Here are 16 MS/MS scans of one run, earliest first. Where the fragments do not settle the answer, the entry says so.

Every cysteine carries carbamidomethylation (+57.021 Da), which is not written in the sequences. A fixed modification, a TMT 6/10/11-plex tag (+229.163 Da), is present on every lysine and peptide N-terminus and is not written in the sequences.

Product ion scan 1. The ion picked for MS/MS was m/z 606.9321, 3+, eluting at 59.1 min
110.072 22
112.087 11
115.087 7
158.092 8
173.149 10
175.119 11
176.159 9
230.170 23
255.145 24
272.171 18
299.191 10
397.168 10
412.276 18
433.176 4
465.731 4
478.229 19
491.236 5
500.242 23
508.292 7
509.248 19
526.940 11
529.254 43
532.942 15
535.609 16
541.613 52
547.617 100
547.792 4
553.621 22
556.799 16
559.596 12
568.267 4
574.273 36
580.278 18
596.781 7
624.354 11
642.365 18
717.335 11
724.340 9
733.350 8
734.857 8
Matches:
1. S[Phospho]LPDS[Phospho]GRTSPCPR [good, 95%]
Formula: C65[13C]4H118N21[15N]O29P2S
Error: +0.5 ppm
Backbone bonds with an ion: 6 of 12
Protein's organism: Mus musculus
Stretches of unproven order: L2-S5, G6-R7, T8-S9, P10-C11
Peak identities: 175.119 [y1] | 272.171 [y2] | 529.254 [y4] | 717.335 [y6] | 465.731 [y8 2+] | 397.168 [b1] | 158.092 [y1-NH3] | 255.145 [y2-NH3] | 500.242 [y9-H3PO4 2+] | 412.276 [b2-H3PO4] | 624.354 [b4-H3PO4] | 596.781 [b9-H3PO4 2+] | 574.273 [prec-H3PO4 3+] | 112.087 [immonium R-NH3] | 230.170 [tag ion]

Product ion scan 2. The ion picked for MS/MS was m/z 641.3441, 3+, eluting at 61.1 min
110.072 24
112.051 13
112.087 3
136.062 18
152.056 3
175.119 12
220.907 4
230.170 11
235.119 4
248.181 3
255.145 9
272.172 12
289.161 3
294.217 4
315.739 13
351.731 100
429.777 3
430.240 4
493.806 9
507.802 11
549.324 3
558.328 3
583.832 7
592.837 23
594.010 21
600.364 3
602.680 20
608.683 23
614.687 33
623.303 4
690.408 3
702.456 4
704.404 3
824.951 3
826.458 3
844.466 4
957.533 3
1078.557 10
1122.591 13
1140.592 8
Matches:
1. KDPSQTS[Phospho]PLGTPR [good, 90%]
2. KDPSQT[Phospho]SPLGTPR [speculative, 5%]
These differ only in where the modification sits.
Formula: C74[13C]8H139N20[15N]2O28P
Error: +1.5 ppm
Backbone bonds with an ion: 7 of 12
Protein's organism: Mus musculus
Stretches of unproven order: P3-Q5, S7-L9, G10-T11
Peak identities for the first candidate: 175.119 [y1] | 272.172 [y2] | 430.240 [y4] | 294.217 [b1 2+] | 702.456 [b2] | 351.731 [b2 2+] | 507.802 [b5 2+] | 558.328 [b6 2+] | 255.145 [y2-NH3] | 1122.591 [y11-H3PO4] | 549.324 [b6-H2O 2+] | 592.837 [b7-H3PO4 2+] | 608.683 [prec-H3PO4 3+] | 112.087 [immonium R-NH3] | 230.170 [tag ion]

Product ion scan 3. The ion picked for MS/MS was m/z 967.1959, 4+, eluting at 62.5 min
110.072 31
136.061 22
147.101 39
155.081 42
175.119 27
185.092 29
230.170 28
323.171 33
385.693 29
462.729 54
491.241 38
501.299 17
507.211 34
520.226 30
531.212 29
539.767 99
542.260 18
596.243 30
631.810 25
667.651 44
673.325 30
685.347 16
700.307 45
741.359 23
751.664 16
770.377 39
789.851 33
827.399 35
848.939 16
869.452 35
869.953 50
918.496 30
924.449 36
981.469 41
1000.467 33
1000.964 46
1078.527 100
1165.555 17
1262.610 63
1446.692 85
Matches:
1. RDSDMAS[Phospho]HIQQPGGHGNPGPAPSPSPGPGPGPGASER [tentative, 50%]
2. RDS[Phospho]DMASHIQQPGGHGNPGPAPSPSPGPGPGPGASER [tentative, 40%]
These differ only in where the modification sits.
Protein's organism: Mus musculus
Peak identities for the first candidate: 175.119 [y1] | 673.325 [y7] | 770.377 [y8] | 385.693 [y8 2+] | 827.399 [y9] | 924.449 [y10] | 462.729 [y10 2+] | 981.469 [y11] | 491.241 [y11 2+] | 1078.527 [y12] | 539.767 [y12 2+] | 1165.555 [y13] | 1262.610 [y14] | 631.810 [y14 2+] | 1446.692 [y16] | 501.299 [b2] | 789.851 [b11 2+] | 685.347 [b4-H2O] | 596.243 [b8-H2O 2+] | 1000.467 [b17-H3PO4 2+] | 155.081 [internal PG] | 185.092 [internal PS] | 323.171 [internal PGPA] | 520.226 [internal PGGHGN] | 110.072 [immonium H] | 230.170 [tag ion] | 1000.964 [b17-H3PO4 2+ iso1]

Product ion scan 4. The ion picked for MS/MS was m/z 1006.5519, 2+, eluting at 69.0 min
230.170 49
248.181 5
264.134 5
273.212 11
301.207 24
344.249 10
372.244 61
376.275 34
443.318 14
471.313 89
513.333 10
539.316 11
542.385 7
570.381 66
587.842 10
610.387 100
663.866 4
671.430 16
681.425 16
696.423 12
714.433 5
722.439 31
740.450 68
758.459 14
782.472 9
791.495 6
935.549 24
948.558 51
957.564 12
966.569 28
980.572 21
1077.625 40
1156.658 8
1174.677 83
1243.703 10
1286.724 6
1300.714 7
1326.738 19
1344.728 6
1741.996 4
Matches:
1. AAVVTS[Phospho]PPPTTAPHK [firm, 99%]
Formula: C82[13C]8H149N20[15N]2O27P
Error: -0.8 ppm
Backbone bonds with an ion: 13 of 14
Protein's organism: Mus musculus
Stretches of unproven order: P9-T10
Peak identities: 376.275 [y1] | 513.333 [y2] | 610.387 [y3] | 681.425 [y4] | 782.472 [y5] | 980.572 [y7] | 1077.625 [y8] | 539.316 [y8 2+] | 1174.677 [y9] | 587.842 [y9 2+] | 301.207 [b1] | 372.244 [b2] | 471.313 [b3] | 570.381 [b4] | 671.430 [b5] | 1156.658 [y9-H2O] | 1243.703 [y10-H3PO4] | 740.450 [b6-H3PO4] | 273.212 [a1] | 344.249 [a2] | 443.318 [a3] | 542.385 [a4] | 957.564 [prec-H3PO4 2+] | 230.170 [tag ion]

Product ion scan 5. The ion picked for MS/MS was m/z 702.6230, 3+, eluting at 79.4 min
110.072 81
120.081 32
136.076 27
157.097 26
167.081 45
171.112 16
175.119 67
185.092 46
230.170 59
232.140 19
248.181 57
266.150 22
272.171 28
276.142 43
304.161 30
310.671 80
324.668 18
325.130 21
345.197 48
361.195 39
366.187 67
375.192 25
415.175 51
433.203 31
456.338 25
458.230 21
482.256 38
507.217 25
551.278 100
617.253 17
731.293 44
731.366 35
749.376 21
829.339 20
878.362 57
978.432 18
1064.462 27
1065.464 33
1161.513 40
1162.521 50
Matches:
1. DHS[Phospho]PTPSVFNS[Phospho]DEER [firm, 99%]
Formula: C79[13C]4H127N22[15N]O37P2
Error: +6.1 ppm
Backbone bonds with an ion: 6 of 14
Protein's organism: Mus musculus
Stretches of unproven order: P4-D12
Peak identities: 175.119 [y1] | 304.161 [y2] | 433.203 [y3] | 345.197 [b1] | 482.256 [b2] | 325.130 [b3 2+] | 617.253 [y5-H3PO4] | 731.293 [y6-H3PO4] | 878.362 [y7-H3PO4] | 1064.462 [y9-H3PO4] | 1161.513 [y10-H3PO4] | 551.278 [b3-H3PO4] | 276.142 [b3-H3PO4 2+] | 324.668 [b4-H3PO4 2+] | 749.376 [b5-H3PO4] | 829.339 [b5-H2O] | 375.192 [b5-H3PO4 2+] | 415.175 [b5-H2O 2+] | 507.217 [b7-H2O 2+] | 157.097 [internal PS-CO] | 167.081 [internal PS-H2O] | 185.092 [internal PS] | 110.072 [immonium H] | 120.081 [immonium F] | 230.170 [tag ion] | 1065.464 [y9-H3PO4 iso1] | 1162.521 [y10-H3PO4 iso1]

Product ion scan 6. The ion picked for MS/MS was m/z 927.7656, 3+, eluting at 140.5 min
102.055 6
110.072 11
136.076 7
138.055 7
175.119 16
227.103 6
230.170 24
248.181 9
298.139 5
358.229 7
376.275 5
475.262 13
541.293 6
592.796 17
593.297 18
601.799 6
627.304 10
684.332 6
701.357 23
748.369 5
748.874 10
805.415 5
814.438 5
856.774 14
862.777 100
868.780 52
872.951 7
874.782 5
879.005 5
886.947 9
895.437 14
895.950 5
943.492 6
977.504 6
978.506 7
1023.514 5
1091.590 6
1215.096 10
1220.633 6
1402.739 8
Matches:
1. QNS[Phospho]ATERADS[Phospho]IEIYIPEAQTR [fair, 75%]
2. QNSAT[Phospho]ERADS[Phospho]IEIYIPEAQTR [speculative, 5%]
3. other [speculative, 20%]
These differ only in where the modification sits.
Protein's organism: Mus musculus
Peak identities for the first candidate: 175.119 [y1] | 475.262 [y4] | 701.357 [y6] | 814.438 [y7] | 977.504 [y8] | 358.229 [b1] | 684.332 [y6-NH3] | 601.799 [y10-NH3 2+] | 541.293 [b3-H3PO4] | 592.796 [b9-H3PO4 2+] | 298.139 [internal PEA] | 102.055 [immonium E] | 136.076 [immonium Y] | 230.170 [tag ion] | 593.297 [b9-H3PO4 2+ iso1] | 978.506 [y8 iso1]

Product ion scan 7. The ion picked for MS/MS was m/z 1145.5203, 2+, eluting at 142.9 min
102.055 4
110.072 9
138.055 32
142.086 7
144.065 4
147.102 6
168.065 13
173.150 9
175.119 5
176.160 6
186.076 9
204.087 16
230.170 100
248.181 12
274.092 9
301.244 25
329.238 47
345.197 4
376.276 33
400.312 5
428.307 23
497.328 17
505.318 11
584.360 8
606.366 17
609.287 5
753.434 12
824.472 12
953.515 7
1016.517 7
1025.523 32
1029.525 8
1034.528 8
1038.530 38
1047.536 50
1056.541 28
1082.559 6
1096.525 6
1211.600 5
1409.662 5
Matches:
1. VVS[Phospho]STS[Phospho]EEEEAFTEK [fair, 70%]
2. VVS[Phospho]ST[Phospho]SEEEEAFTEK [speculative, 15%]
3. VVSS[Phospho]TS[Phospho]EEEEAFTEK [speculative, 5%]
These differ only in where the modification sits.
Protein's organism: Mus musculus
Peak identities for the first candidate: 376.276 [y1] | 505.318 [y2] | 606.366 [y3] | 753.434 [y4] | 824.472 [y5] | 953.515 [y6] | 1082.559 [y7] | 1211.600 [y8] | 329.238 [b1] | 428.307 [b2] | 1409.662 [y10-H3PO4] | 497.328 [b3-H3PO4] | 584.360 [b4-H3PO4] | 301.244 [a1] | 400.312 [a2] | 1096.525 [prec-H3PO4 2+] | 102.055 [immonium E] | 230.170 [tag ion]

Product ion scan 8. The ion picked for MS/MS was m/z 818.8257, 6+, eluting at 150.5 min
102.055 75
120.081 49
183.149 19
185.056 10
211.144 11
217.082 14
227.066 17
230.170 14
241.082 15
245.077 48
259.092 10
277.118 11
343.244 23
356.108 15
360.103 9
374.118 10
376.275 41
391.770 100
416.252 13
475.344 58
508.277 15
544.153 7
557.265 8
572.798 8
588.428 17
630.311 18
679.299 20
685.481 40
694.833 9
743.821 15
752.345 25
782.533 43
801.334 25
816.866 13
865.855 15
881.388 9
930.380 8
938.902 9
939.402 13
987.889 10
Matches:
1. KEDS[Phospho]DEDEDEEDEDDS[Phospho]DEDEDDEEEDEFEPPIVK [good, 90%]
Formula: C185[13C]12H292N39[15N]3O99P2
Error: +4.3 ppm
Backbone bonds with an ion: 13 of 33
Protein's organism: Mus musculus
Stretches of unproven order: K1-D3, S4-D5, E6-D7, E13-E29
Peak identities: 376.275 [y1] | 475.344 [y2] | 588.428 [y3] | 685.481 [y4] | 343.244 [y4 2+] | 782.533 [y5] | 391.770 [y5 2+] | 416.252 [b3 2+] | 557.265 [b5 2+] | 679.299 [b7 2+] | 743.821 [b8 2+] | 801.334 [b9 2+] | 865.855 [b10 2+] | 930.380 [b11 2+] | 987.889 [b12 2+] | 508.277 [b5-H3PO4 2+] | 572.798 [b6-H3PO4 2+] | 630.311 [b7-H3PO4 2+] | 694.833 [b8-H3PO4 2+] | 752.345 [b9-H3PO4 2+] | 816.866 [b10-H3PO4 2+] | 881.388 [b11-H3PO4 2+] | 938.902 [b12-H3PO4 2+] | 183.149 [internal PI-CO] | 211.144 [internal PI] | 217.082 [internal ED-CO] | 227.066 [internal ED-H2O] | 241.082 [internal EE-H2O] | 245.077 [internal ED] | 259.092 [internal EE] | 277.118 [internal EF] | 356.108 [internal EDE-H2O] | 360.103 [internal DED] | 374.118 [internal EDE] | 102.055 [immonium E] | 120.081 [immonium F] | 230.170 [tag ion] | 939.402 [b12-H3PO4 2+ iso1]

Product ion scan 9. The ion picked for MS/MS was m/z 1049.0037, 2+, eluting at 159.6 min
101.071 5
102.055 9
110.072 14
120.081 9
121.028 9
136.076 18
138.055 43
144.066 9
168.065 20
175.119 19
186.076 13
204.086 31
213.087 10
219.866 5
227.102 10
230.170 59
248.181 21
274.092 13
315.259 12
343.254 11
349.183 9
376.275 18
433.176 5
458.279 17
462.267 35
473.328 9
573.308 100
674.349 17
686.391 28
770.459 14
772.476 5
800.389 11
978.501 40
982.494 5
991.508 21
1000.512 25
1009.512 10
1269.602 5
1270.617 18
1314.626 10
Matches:
1. IDDIPGLSDTS[Phospho]PDLSSR [tentative, 60%]
2. IDDIPGLS[Phospho]DTSPDLSSR [speculative, 30%]
3. IDDIPGLSDT[Phospho]SPDLSSR [speculative, 10%]
These differ only in where the modification sits.
Peak identities for the first candidate: 175.119 [y1] | 349.183 [y3] | 462.267 [y4] | 674.349 [y6] | 343.254 [b1] | 458.279 [b2] | 573.308 [b3] | 686.391 [b4] | 315.259 [a1] | 230.170 [tag ion]

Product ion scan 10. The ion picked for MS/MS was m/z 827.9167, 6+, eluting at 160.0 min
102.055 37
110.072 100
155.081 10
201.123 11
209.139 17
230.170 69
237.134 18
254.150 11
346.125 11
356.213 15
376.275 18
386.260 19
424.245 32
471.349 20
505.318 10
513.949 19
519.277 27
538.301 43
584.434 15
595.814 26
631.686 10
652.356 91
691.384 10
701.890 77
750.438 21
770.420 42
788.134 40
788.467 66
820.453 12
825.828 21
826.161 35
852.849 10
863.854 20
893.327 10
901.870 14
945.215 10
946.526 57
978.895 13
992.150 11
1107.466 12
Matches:
1. GS[Phospho]YM[Oxidation]EVEDNRS[Phospho]QVETEDLILKPGVVHVIDIDRGEEK [fair, 65%]
2. GS[Phospho]YM[Oxidation]EVEDNRSQVET[Phospho]EDLILKPGVVHVIDIDRGEEK [speculative, 25%]
These differ only in where the modification sits.
Protein's organism: Mus musculus
Peak identities for the first candidate: 376.275 [y1] | 505.318 [y2] | 691.384 [y4] | 424.245 [y5 2+] | 538.301 [y7 2+] | 595.814 [y8 2+] | 652.356 [y9 2+] | 701.890 [y10 2+] | 770.420 [y11 2+] | 513.949 [y11 3+] | 946.526 [y15 2+] | 750.438 [y16 3+] | 788.134 [y17 3+] | 825.828 [y18 3+] | 901.870 [y20 3+] | 893.327 [b5] | 356.213 [b2-H3PO4] | 519.277 [b3-H3PO4] | 155.081 [internal PG] | 209.139 [internal VH-CO] | 237.134 [internal VH] | 254.150 [internal PGV] | 346.125 [internal TED] | 471.349 [internal LK] | 584.434 [internal ILK] | 102.055 [immonium E] | 110.072 [immonium H] | 230.170 [tag ion] | 788.467 [y17 3+ iso1] | 826.161 [y18 3+ iso1]

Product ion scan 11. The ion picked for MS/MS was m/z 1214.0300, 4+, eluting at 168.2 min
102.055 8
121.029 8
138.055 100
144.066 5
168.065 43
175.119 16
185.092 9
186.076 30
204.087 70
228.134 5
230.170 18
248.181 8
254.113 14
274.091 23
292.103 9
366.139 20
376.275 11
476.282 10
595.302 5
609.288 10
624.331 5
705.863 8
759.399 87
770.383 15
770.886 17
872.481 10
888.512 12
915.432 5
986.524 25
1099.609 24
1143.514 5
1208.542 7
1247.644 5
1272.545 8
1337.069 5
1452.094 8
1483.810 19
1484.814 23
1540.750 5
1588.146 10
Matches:
1. GEKDETEYEYSGS[Phospho]EEEEEENDS[Phospho]GEPSSILNLPGESTLR [speculative, 25%]
2. GEKDETEYEYS[Phospho]GSEEEEEENDS[Phospho]GEPSSILNLPGESTLR [speculative, 20%]
3. GEKDETEYEYS[Phospho]GS[Phospho]EEEEEENDSGEPSSILNLPGESTLR [speculative, 15%]
4. GEKDETEYEY[Phospho]SGSEEEEEENDS[Phospho]GEPSSILNLPGESTLR [speculative, 5%]
5. other [speculative, 35%]
These differ only in where the modification sits.
Peak identities for the first candidate: 175.119 [y1] | 476.282 [y4] | 759.399 [y7] | 872.481 [y8] | 986.524 [y9] | 1099.609 [y10] | 1483.810 [y14] | 888.512 [b4] | 1247.644 [b7] | 624.331 [b7 2+] | 705.863 [b8 2+] | 770.383 [b9 2+] | 915.432 [b12-NH3 2+] | 102.055 [immonium E] | 230.170 [tag ion] | 770.886 [b9 2+ iso1] | 1484.814 [y14 iso1]

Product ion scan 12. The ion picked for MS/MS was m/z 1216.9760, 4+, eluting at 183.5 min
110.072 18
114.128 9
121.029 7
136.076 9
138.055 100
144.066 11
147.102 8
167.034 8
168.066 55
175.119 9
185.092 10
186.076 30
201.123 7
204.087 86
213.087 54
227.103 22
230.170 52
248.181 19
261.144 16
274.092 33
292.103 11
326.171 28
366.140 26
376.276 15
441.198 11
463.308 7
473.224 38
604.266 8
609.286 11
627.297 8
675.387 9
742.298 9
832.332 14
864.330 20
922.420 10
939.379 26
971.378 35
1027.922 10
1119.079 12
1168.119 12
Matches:
1. FSEM[Oxidation]MDHMGGDEDVDLPEVDGADDDS[Phospho]QDS[Phospho]DDEKMPDLE [speculative, 30%]
2. FSEMM[Oxidation]DHMGGDEDVDLPEVDGADDDS[Phospho]QDS[Phospho]DDEKMPDLE [speculative, 25%]
3. FSEMMDHM[Oxidation]GGDEDVDLPEVDGADDDS[Phospho]QDS[Phospho]DDEKMPDLE [speculative, 5%]
4. other [tentative, 40%]
These differ only in where the modification sits.
Peak identities for the first candidate: 261.144 [y2] | 473.224 [y4] | 604.266 [y5] | 742.298 [b11 2+] | 864.330 [b13 2+] | 971.378 [b15 2+] | 1027.922 [b16 2+] | 922.420 [b6-CH4SO] | 110.072 [immonium H] | 230.170 [tag ion]

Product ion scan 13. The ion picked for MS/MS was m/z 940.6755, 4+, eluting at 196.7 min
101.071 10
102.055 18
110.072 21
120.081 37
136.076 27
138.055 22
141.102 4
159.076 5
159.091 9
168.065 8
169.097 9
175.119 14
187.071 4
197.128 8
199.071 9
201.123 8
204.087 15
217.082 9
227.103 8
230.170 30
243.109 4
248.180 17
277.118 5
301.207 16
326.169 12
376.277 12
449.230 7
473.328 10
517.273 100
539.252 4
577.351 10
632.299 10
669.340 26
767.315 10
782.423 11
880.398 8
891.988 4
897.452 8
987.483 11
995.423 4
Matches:
1. APS[Phospho]SDLDTDAEGDDFELLDQSELNQLDPASSR [tentative, 50%]
2. APSS[Phospho]DLDTDAEGDDFELLDQSELNQLDPASSR [tentative, 40%]
These differ only in where the modification sits.
Protein's organism: Mus musculus
Peak identities for the first candidate: 175.119 [y1] | 517.273 [y5] | 632.299 [y6] | 987.483 [y9] | 301.207 [b1] | 767.315 [b5] | 880.398 [b6] | 995.423 [b7] | 669.340 [b5-H3PO4] | 782.423 [b6-H3PO4] | 897.452 [b7-H3PO4] | 141.102 [internal PA-CO] | 159.076 [internal AS] | 169.097 [internal PA] | 187.071 [internal DA] | 199.071 [internal DT-H2O] | 217.082 [internal DT] | 243.109 [internal NQ] | 277.118 [internal FE] | 326.169 [internal LDP] | 101.071 [immonium Q] | 102.055 [immonium E] | 120.081 [immonium F] | 230.170 [tag ion]

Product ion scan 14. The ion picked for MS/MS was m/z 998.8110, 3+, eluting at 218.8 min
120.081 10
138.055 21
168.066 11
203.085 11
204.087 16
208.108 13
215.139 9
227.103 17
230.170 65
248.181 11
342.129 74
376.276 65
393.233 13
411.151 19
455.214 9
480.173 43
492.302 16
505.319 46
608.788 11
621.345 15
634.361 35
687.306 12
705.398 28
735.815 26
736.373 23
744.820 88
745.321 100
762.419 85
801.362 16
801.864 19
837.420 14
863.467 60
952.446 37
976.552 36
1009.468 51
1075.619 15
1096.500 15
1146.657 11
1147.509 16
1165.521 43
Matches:
1. YVEDTDGSS[Phospho]PEDLMAVLTGAEEK [firm, 98%]
Formula: C119[13C]8H203N26[15N]2O50PS
Error: +8.1 ppm
Backbone bonds with an ion: 17 of 22
Protein's organism: Mus musculus
Stretches of unproven order: S9-M14
Peak identities: 376.276 [y1] | 505.319 [y2] | 634.361 [y3] | 705.398 [y4] | 762.419 [y5] | 863.467 [y6] | 976.552 [y7] | 1075.619 [y8] | 1146.657 [y9] | 393.233 [b1] | 492.302 [b2] | 621.345 [b3] | 736.373 [b4] | 837.420 [b5] | 952.446 [b6] | 1009.468 [b7] | 1096.500 [b8] | 1165.521 [b9-H3PO4] | 203.085 [internal MA] | 215.139 [internal LT] | 227.103 [internal PE] | 342.129 [internal PED] | 455.214 [internal PEDL] | 230.170 [tag ion]

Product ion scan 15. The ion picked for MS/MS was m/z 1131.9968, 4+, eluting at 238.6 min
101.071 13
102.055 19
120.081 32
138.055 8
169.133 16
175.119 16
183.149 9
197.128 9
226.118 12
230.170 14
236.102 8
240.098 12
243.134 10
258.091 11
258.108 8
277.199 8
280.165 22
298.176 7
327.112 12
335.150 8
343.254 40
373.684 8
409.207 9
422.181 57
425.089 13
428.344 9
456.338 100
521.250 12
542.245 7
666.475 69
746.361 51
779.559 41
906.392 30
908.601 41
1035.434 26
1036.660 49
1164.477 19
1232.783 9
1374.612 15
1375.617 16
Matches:
1. LIPLLEQPVTEDDS[Phospho]EEEFFDAPCS[Phospho]PLEECPQVSCR [tentative, 55%]
2. LIPLLEQPVT[Phospho]EDDSEEEFFDAPCS[Phospho]PLEECPQVSCR [speculative, 30%]
3. LIPLLEQPVT[Phospho]EDDS[Phospho]EEEFFDAPCSPLEECPQVSCR [speculative, 5%]
These differ only in where the modification sits.
Protein's organism: Mus musculus
Peak identities for the first candidate: 175.119 [y1] | 335.150 [y2] | 422.181 [y3] | 521.250 [y4] | 746.361 [y6] | 373.684 [y6 2+] | 906.392 [y7] | 1035.434 [y8] | 1164.477 [y9] | 1374.612 [y11] | 343.254 [b1] | 456.338 [b2] | 666.475 [b4] | 779.559 [b5] | 908.601 [b6] | 1036.660 [b7] | 1232.783 [b9] | 428.344 [a2] | 169.133 [internal PV-CO] | 197.128 [internal PV] | 226.118 [internal QP] | 240.098 [internal EQ-H2O] | 243.134 [internal LE] | 258.091 [internal PC] | 258.108 [internal EQ] | 280.165 [internal PVT-H2O] | 298.176 [internal PVT] | 425.089 [internal PCS[Phospho]] | 542.245 [internal PVTED] | 101.071 [immonium Q] | 102.055 [immonium E] | 120.081 [immonium F] | 230.170 [tag ion] | 1375.617 [y11 iso1]

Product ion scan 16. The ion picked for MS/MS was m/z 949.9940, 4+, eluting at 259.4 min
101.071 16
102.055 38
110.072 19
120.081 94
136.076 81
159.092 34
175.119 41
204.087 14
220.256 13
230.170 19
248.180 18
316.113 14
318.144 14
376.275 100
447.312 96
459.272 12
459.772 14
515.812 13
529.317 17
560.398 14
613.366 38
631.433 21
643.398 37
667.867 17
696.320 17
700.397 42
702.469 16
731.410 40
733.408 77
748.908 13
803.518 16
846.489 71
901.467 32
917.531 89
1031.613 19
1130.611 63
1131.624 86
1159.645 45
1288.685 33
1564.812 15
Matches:
1. LADFGLAIEVEGEQQAWFGFAGTPGYLSPEVLR [good, 90%]
Formula: C174[13C]4H263N40[15N]O51
Error: +3.1 ppm
Backbone bonds with an ion: 10 of 32
Protein's organism: Mus musculus
Stretches of unproven order: L1-D3, F4-G5, I8-E9, V10-A21, G22-T23, P24-L27, P29-L32
Peak identities: 175.119 [y1] | 613.366 [y5] | 700.397 [y6] | 1130.611 [y10] | 1288.685 [y12] | 529.317 [b3] | 733.408 [b5] | 846.489 [b6] | 917.531 [b7] | 1159.645 [b9] | 316.113 [internal EGE] | 318.144 [internal PGY] | 101.071 [immonium Q] | 102.055 [immonium E] | 120.081 [immonium F] | 136.076 [immonium Y] | 159.092 [immonium W] | 230.170 [tag ion] | 1131.624 [y10 iso1]

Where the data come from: Sampled organism(s): Mus musculus. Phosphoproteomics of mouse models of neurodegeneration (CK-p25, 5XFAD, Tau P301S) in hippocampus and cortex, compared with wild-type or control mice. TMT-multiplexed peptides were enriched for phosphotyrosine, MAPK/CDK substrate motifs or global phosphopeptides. The sample: method: TMT labelled, phosphopeptide enrichment, LC-MS/MS. Digested with trypsin. Ions fragmented via HCD.